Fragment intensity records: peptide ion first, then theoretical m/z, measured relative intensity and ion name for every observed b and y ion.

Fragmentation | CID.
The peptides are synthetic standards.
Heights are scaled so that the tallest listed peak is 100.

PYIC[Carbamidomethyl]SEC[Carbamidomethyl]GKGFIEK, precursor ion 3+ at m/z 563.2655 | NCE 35
195.123	1	y3^2+
261.123	17	b2
276.155	2	y2
297.168	1	y5^2+
361.216	1	y6^2+
374.207	4	b3
389.239	2	y3
389.727	2	y7^2+
469.742	7	y8^2+
534.238	5	b4
534.263	5	y9^2+
536.308	2	y4
548.234	2	b9^2+
576.744	1	b10^2+
577.779	6	y10^2+
593.329	5	y5
621.270	1	b5
650.278	3	b11^2+
657.794	38	y11^2+
706.820	2	b12^2+
714.336	100	y12^2+
721.424	1	y6
750.313	3	b6
771.342	3	b13^2+
778.446	3	y7
795.868	36	y13^2+
910.343	1	b7
938.476	2	y8
967.365	1	b8
1067.519	1	y9
1095.460	1	b9
1152.481	1	b10
1154.551	2	y10
1299.550	1	b11
1314.582	1	y11
1412.634	1	b12

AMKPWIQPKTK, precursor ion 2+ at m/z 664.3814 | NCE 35
203.085	1	b2
248.160	2	y2
301.187	1	y5^2+
331.180	2	b3
364.202	1	b6^2+
376.255	1	y3
428.231	1	b7^2+
428.233	1	b4
450.769	1	y7^2+
473.308	13	y4
499.295	6	y8^2+
563.343	21	y9^2+
601.367	4	y5
614.312	3	b5
628.863	3	y10^2+
714.451	5	y6
727.396	6	b6
855.455	9	b7
900.530	4	y7
952.507	1	b8
997.583	100	y8
1080.602	4	b9
1125.678	2	y9
1181.650	1	b10
1256.718	1	y10

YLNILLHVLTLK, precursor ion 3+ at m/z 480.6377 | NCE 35
147.113	1	y1
181.126	1	y3^2+
260.197	1	y2
277.155	9	b2
355.732	2	y6^2+
361.245	1	y3
391.198	2	b3
412.274	3	y7^2+
434.258	1	b7^2+
468.816	8	y8^2+
474.329	4	y4
483.792	1	b8^2+
504.282	1	b4
525.358	7	y9^2+
540.334	1	b9^2+
573.397	3	y5
582.379	100	y10^2+
617.366	1	b5
638.921	15	y11^2+
647.400	1	b11^2+
710.456	1	y6
730.450	1	b6
823.540	1	y7
867.509	1	b7
936.624	2	y8
1049.708	1	y9
1163.751	1	y10
1180.709	1	b10